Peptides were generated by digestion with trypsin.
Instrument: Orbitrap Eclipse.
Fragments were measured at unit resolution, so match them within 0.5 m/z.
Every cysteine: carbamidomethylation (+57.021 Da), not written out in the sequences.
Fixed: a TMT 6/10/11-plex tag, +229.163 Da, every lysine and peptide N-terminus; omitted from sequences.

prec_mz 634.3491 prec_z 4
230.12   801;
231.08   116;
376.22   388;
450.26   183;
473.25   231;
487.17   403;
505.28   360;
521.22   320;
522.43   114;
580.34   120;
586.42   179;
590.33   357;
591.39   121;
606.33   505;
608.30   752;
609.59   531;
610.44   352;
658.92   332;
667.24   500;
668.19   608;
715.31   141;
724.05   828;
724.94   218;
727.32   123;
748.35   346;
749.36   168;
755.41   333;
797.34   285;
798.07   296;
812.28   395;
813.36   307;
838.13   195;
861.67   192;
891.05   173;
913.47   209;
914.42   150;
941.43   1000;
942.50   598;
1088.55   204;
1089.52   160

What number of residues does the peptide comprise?
Number of residues: 16.

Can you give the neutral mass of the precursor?
2533.367 Da, where the mass equals 4 times (m/z − 1.00728).

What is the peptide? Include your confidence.
  YGASFGEFIDKLNEEK, very strong, 99%

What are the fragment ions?
376.22 y1
505.28 y2
748.35 y4
724.05 y8²⁺
797.34 y9²⁺
450.26 b2
521.22 b3
608.30 b4
755.41 b5
812.28 b6
941.43 b7
1088.55 b8
658.92 b10²⁺
580.34 a4
727.32 a5
913.47 a7
749.36 y4 M+1
942.50 b7 M+1
1089.52 b8 M+1

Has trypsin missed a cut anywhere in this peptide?
1, C-terminal to K11.

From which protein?
ATP synthase peripheral stalk subunit b, mitochondrial (Atp5pb, Q9CQQ7), residues 116 to 131.

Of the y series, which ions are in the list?
y1, y2, y4, y8 and y9.